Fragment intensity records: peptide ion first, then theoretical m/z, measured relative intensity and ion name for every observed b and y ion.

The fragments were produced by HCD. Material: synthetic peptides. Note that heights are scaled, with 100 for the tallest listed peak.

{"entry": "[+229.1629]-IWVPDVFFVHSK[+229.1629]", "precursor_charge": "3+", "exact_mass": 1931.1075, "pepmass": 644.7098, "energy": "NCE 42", "ions": {"300.687": [33, "y_3++"], "343.254": [42, "b_1"], "350.221": [4, "y_4++"], "376.276": [37, "y_1"], "423.755": [1, "y_5++"], "463.308": [100, "y_2"], "529.334": [51, "b_2"], "600.367": [49, "y_3"], "628.402": [66, "b_3"], "699.435": [12, "y_4"], "840.482": [42, "b_5"], "846.503": [5, "y_5"], "939.550": [17, "b_6"], "993.572": [1, "y_6"], "1086.619": [6, "b_7"], "1233.687": [1, "b_8"]}}

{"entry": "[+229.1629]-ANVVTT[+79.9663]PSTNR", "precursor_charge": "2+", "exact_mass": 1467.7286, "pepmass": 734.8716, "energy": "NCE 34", "ions": {"175.119": [12, "y_1"], "289.162": [5, "y_2"], "301.207": [10, "b_1"], "390.210": [4, "y_3"], "415.250": [11, "b_2"], "477.242": [2, "y_4"], "514.319": [19, "b_3"], "574.294": [100, "y_5"], "613.387": [21, "b_4"], "714.435": [4, "b_5"]}}

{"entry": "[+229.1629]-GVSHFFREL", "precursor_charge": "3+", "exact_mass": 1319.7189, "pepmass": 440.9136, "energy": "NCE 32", "ions": {"132.102": [4, "y_1"], "287.192": [15, "b_1"], "305.679": [26, "b_4++"], "356.195": [2, "y_5++"], "379.213": [3, "b_5++"], "386.260": [36, "b_2"], "417.246": [10, "y_3"], "424.724": [5, "y_6++"], "452.748": [2, "b_6++"], "473.292": [100, "b_3"], "564.314": [49, "y_4"], "610.351": [15, "b_4"], "711.382": [62, "y_5"], "848.441": [3, "y_6"], "935.473": [3, "y_7"]}}

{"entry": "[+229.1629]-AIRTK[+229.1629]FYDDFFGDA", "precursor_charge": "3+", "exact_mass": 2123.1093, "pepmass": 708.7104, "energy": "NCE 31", "ions": {"205.082": [36, "y_2"], "262.103": [14, "y_3"], "409.172": [14, "y_4"], "556.240": [5, "y_5"], "588.387": [9, "b_6++"], "727.432": [32, "b_8++"], "784.945": [100, "b_9++"], "858.480": [59, "b_10++"], "932.014": [32, "b_11++"], "960.525": [27, "b_12++"], "1018.038": [14, "b_13++"]}}

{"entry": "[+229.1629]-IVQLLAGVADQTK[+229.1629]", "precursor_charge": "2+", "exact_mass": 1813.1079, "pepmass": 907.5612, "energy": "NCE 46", "ions": {"343.254": [100, "b_1"], "376.276": [26, "y_1"], "442.323": [59, "b_2"], "477.323": [15, "y_2"], "570.381": [72, "b_3"], "605.382": [14, "y_3"], "683.465": [25, "b_4"], "720.409": [4, "y_4"], "791.446": [5, "y_5"], "796.549": [9, "b_5"], "867.586": [4, "b_6"], "924.608": [4, "b_7"], "947.536": [3, "y_7"], "1018.573": [2, "y_8"]}}

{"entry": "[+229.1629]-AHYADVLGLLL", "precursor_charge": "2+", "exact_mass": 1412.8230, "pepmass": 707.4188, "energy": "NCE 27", "ions": {"245.186": [7, "y_2"], "394.200": [8, "b_5++"], "443.735": [15, "b_6++"], "500.277": [9, "b_7++"], "528.787": [100, "b_8++"], "585.329": [27, "b_9++"], "641.871": [4, "b_10++"], "787.394": [2, "b_5"], "886.462": [3, "b_6"], "999.546": [3, "b_7"], "1056.568": [4, "b_8"], "1169.652": [3, "b_9"]}}

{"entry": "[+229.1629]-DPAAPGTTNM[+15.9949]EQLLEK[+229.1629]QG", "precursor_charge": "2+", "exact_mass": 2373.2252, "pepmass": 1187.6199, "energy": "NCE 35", "ions": {"345.197": [100, "b_1"], "442.250": [10, "b_2"], "513.287": [50, "b_3"], "561.356": [28, "y_3"], "584.324": [76, "b_4"], "681.377": [2, "b_5"], "690.398": [18, "y_4"], "738.398": [3, "b_6"], "803.482": [15, "y_5"], "839.446": [3, "b_7"], "895.961": [6, "y_14++"], "916.567": [9, "y_6"], "940.494": [2, "b_8"], "1015.525": [2, "y_17++"], "1044.625": [7, "y_7"], "1054.537": [5, "b_9"], "1173.668": [5, "y_8"], "1790.916": [3, "y_14"]}}

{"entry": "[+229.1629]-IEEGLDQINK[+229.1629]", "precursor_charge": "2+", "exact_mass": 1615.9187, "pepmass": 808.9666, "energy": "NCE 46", "ions": {"343.254": [100, "b_1"], "376.276": [55, "y_1"], "472.297": [93, "b_2"], "490.319": [55, "y_2"], "601.339": [50, "b_3"], "603.403": [16, "y_3"], "658.361": [54, "b_4"], "731.461": [12, "y_4"], "771.445": [16, "b_5"], "846.488": [5, "y_5"], "886.472": [73, "b_6"], "1014.531": [16, "b_7"], "1016.594": [3, "y_7"], "1127.615": [2, "b_8"], "1145.636": [1, "y_8"], "1274.679": [1, "y_9"]}}

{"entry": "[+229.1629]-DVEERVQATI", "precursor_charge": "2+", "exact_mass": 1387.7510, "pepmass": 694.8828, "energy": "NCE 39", "ions": {"132.102": [13, "y_1"], "233.150": [35, "y_2"], "345.197": [93, "b_1"], "429.730": [63, "b_5++"], "432.245": [3, "y_4"], "444.266": [45, "b_2"], "479.264": [4, "b_6++"], "543.293": [35, "b_7++"], "573.308": [100, "b_3"], "578.812": [19, "b_8++"], "629.335": [21, "b_9++"], "687.415": [28, "y_6"], "702.351": [42, "b_4"], "816.457": [62, "y_7"], "858.452": [4, "b_5"], "945.500": [15, "y_8"], "957.520": [4, "b_6"], "1044.568": [61, "y_9"]}}

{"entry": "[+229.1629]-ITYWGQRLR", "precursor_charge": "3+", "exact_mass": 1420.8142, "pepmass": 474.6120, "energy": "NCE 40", "ions": {"175.119": [100, "y_1"], "286.685": [3, "y_4++"], "288.203": [21, "y_2"], "315.196": [5, "y_5++"], "343.254": [58, "b_1"], "408.235": [7, "y_6++"], "444.304": [98, "y_3"], "489.767": [6, "y_7++"], "540.291": [24, "y_8++"], "567.817": [8, "b_7++"], "572.363": [4, "y_4"], "607.365": [39, "b_3"], "624.359": [4, "b_8++"], "629.384": [14, "y_5"], "793.445": [5, "b_4"], "815.464": [9, "y_6"], "850.466": [6, "b_5"], "978.527": [7, "y_7"], "1079.574": [8, "y_8"]}}

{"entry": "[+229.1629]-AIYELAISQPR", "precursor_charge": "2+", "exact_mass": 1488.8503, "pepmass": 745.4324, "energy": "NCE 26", "ions": {"175.119": [48, "y_1"], "272.172": [43, "y_2"], "301.207": [79, "b_1"], "414.291": [82, "b_2"], "487.262": [19, "y_4"], "577.355": [20, "b_3"], "671.383": [31, "y_6"], "706.397": [48, "b_4"], "784.468": [50, "y_7"], "819.481": [47, "b_5"], "890.518": [64, "b_6"], "913.510": [40, "y_8"], "1003.603": [29, "b_7"], "1076.573": [100, "y_9"], "1189.658": [62, "y_10"]}}

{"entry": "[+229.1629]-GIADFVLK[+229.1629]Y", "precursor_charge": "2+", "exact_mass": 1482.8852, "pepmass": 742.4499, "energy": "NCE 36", "ions": {"287.192": [24, "b_1"], "400.276": [28, "b_2"], "471.313": [18, "b_3"], "539.339": [36, "y_2"], "586.340": [100, "b_4"], "651.913": [40, "b_8++"], "652.423": [56, "y_3"], "733.408": [52, "b_5"], "751.492": [18, "y_4"], "832.477": [63, "b_6"], "898.560": [51, "y_5"], "945.561": [38, "b_7"], "1013.587": [17, "y_6"], "1084.624": [22, "y_7"], "1197.708": [5, "y_8"]}}

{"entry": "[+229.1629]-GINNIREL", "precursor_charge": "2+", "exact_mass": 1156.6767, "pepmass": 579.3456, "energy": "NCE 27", "ions": {"132.102": [8, "y_1"], "261.145": [7, "y_2"], "287.192": [8, "b_1"], "400.276": [15, "b_2"], "417.246": [9, "y_3"], "449.277": [100, "b_6++"], "513.798": [88, "b_7++"], "530.330": [8, "y_4"], "628.362": [45, "b_4"], "741.446": [26, "b_5"], "758.416": [13, "y_6"], "871.500": [6, "y_7"]}}

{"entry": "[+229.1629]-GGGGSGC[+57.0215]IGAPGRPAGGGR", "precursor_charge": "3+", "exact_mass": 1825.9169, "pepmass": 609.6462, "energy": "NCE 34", "ions": {"175.119": [32, "y_1"], "257.640": [8, "y_6++"], "287.192": [10, "b_1"], "344.213": [9, "b_2"], "346.183": [6, "y_4"], "401.235": [5, "b_3"], "412.728": [35, "y_9++"], "448.246": [8, "y_10++"], "458.256": [10, "b_4"], "476.757": [15, "y_11++"], "514.273": [100, "y_6"], "533.299": [14, "y_12++"], "545.288": [21, "b_5"], "602.310": [39, "b_6"], "641.825": [5, "y_14++"], "657.333": [67, "b_13++"], "713.852": [9, "y_16++"], "727.396": [6, "y_8"], "742.363": [8, "y_17++"], "762.340": [99, "b_7"], "769.888": [8, "b_16++"], "770.874": [14, "y_18++"], "798.399": [8, "b_17++"], "824.449": [12, "y_9"], "826.910": [41, "b_18++"], "875.424": [21, "b_8"], "932.446": [30, "b_9"], "1003.483": [40, "b_10"]}}